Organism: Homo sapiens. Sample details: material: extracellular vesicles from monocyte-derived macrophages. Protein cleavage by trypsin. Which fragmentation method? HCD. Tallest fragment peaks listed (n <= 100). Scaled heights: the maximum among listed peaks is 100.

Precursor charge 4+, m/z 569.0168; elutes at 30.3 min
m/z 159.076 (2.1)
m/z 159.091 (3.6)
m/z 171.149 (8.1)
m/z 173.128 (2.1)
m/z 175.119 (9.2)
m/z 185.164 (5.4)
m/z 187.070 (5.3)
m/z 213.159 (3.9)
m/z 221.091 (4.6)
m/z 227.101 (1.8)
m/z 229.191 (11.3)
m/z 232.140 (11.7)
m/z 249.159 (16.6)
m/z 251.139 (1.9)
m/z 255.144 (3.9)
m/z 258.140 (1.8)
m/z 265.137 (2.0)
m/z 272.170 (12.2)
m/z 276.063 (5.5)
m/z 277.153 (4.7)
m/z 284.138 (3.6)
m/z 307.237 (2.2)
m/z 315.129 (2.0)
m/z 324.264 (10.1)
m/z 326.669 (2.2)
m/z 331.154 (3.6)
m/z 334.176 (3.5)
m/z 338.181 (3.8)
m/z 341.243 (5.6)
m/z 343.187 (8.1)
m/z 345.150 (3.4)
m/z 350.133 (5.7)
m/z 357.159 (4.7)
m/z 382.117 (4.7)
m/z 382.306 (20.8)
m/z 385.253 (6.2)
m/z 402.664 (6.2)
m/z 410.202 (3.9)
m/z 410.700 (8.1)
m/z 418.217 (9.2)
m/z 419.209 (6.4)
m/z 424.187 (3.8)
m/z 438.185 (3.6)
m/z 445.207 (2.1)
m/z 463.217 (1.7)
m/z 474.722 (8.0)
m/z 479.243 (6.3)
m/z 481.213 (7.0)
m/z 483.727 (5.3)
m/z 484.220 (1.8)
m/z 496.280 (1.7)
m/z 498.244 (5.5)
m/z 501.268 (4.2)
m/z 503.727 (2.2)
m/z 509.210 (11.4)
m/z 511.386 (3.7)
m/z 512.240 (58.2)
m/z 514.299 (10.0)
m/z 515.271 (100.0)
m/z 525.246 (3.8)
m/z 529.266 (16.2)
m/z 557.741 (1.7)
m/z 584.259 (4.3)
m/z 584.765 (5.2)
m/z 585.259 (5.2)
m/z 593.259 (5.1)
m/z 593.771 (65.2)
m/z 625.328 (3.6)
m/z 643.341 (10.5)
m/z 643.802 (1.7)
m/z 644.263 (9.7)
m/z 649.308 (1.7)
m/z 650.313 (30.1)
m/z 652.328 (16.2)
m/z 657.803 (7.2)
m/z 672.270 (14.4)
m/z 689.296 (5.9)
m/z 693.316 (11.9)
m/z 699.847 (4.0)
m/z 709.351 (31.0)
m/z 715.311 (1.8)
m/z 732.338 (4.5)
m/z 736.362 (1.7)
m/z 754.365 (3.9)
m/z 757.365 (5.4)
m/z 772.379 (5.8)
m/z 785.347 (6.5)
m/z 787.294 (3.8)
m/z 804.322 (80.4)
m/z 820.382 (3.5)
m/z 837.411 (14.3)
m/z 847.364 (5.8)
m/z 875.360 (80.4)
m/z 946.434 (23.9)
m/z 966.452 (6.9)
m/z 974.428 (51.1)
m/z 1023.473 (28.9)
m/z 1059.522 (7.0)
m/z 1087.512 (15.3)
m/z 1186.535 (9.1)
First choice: RWWC[Carbamidomethyl]DAVLYGEQGHPWGR [secure]
Modified residues: carbamidomethylation on C4 | Elemental formula: C104H141N31O26S | Calculated monoisotopic mass: 2272.0385 Da | Backbone bonds with an ion: 16 of 17 | Source protein: Integrin alpha-X (ITGAX, P20702) | Position in protein: 503-520 | Organism: Homo sapiens | Measured neutral mass: 2272.038 Da
Annotated peaks:
ion	m/z
y1	175.119
y2	232.140
y3	418.217
y4	515.271
y4 2+	258.140
y5	652.328
y5 2+	326.669
y6	709.351
y7	837.411
y7 2+	419.209
y8	966.452
y8 2+	483.727
y9	1023.473
y9 2+	512.240
y10	1186.535
y10 2+	593.771
y11 2+	650.313
y12 2+	699.847
b2	343.187
b3	529.266
b3 2+	265.137
b4	689.296
b4 2+	345.150
b5	804.322
b5 2+	402.664
b6	875.360
b6 2+	438.185
b7	974.428
b8	1087.512
y4-NH3	498.244
y7-NH3	820.382
y7-NH3 2+	410.700
y8-H2O 2+	474.722
y9-NH3 2+	503.727
y10-H2O 2+	584.765
y10-NH3 2+	585.259
b4-NH3	672.270
b5-NH3	787.294
a3	501.268
a6	847.364
a7	946.434
a8	1059.522
int(DA-CO)	159.076
int(VL-CO)	185.164
int(DA)	187.070
int(VL)	213.159
int(YG)	221.091
int(LY-CO)	249.159
int(C[Carbamidomethyl]D)	276.063
int(LY)	277.153
int(PW)	284.138
int(GEQ)	315.129
int(LYG)	334.176
int(YGE)	350.133
int(LYGE)	463.217
imm W	159.091